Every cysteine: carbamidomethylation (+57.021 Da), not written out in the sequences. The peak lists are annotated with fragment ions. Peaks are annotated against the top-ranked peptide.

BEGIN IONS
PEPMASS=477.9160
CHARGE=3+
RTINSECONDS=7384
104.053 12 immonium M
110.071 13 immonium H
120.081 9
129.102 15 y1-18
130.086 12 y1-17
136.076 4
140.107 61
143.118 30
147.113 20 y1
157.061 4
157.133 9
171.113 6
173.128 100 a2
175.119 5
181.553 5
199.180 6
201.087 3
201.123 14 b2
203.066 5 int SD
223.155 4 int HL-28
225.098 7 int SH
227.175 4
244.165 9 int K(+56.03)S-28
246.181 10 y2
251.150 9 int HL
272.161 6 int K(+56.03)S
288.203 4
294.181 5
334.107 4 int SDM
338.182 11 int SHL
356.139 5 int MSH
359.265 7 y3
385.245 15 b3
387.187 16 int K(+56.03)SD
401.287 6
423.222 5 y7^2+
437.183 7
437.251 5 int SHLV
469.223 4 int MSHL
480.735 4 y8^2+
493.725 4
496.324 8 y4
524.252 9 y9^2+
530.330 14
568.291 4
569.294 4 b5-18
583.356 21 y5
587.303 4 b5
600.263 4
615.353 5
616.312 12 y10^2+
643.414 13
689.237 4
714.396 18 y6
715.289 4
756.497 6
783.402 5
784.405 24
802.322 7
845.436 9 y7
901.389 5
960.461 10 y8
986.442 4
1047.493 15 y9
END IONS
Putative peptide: SLK(+56.03)SDMMSHLVK (fairly high)
Calculated monoisotopic mass: 1430.7262 Da
Precursor error: +0.0 ppm
Bonds covered: 10 of 11
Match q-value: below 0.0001
From protein: DNA replication licensing factor MCM5 (MCM5, P33992)
Protein positions: 139-150
Organism: Homo sapiens
Observed mass: 1430.726 Da

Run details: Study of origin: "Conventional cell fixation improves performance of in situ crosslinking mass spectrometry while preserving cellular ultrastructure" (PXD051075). The study's record names Escherichia coli and Homo sapiens. Cleaved with trypsin. The instrument in this experiment was Orbitrap Eclipse; ions were fragmented by HCD.